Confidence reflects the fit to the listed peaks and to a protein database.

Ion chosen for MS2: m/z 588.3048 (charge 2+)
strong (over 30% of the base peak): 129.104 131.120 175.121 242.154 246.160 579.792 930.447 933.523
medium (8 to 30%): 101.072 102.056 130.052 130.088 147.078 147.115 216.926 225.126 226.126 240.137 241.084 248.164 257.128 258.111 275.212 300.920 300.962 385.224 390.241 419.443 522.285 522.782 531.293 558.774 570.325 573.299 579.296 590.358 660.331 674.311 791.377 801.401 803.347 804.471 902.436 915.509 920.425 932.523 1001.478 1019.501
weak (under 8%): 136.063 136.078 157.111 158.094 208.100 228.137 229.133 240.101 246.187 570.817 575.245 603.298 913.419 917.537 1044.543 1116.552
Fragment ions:
175.121  y1
246.160  y2
573.299  y5
660.331  y6
791.377  y7
920.425  y8
1019.501  y9
385.224  b3
603.298  b5
801.401  b7
930.447  b8
1001.478  b9
157.111  y1-H2O
158.094  y1-NH3
229.133  y2-NH3
913.419  b8-NH3
579.296  precursor-H2O(2+)
579.792  precursor-NH3(2+)
102.056  immonium E
Proposed peptide: RVEMSPTEAR (prob. 99%)
Formula: C47H82N16O17S | Share of listed intensity explained: 36% | Organism: Brochothrix thermosphacta | Measured neutral mass: 1174.595 Da

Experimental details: Sample conditions: material: bacterial cells; medium: meat simulation medium; time: exponential growth phase. For digestion, trypsin was used. The instrument was Q Exactive HF-X, and the fragmentation method was HCD.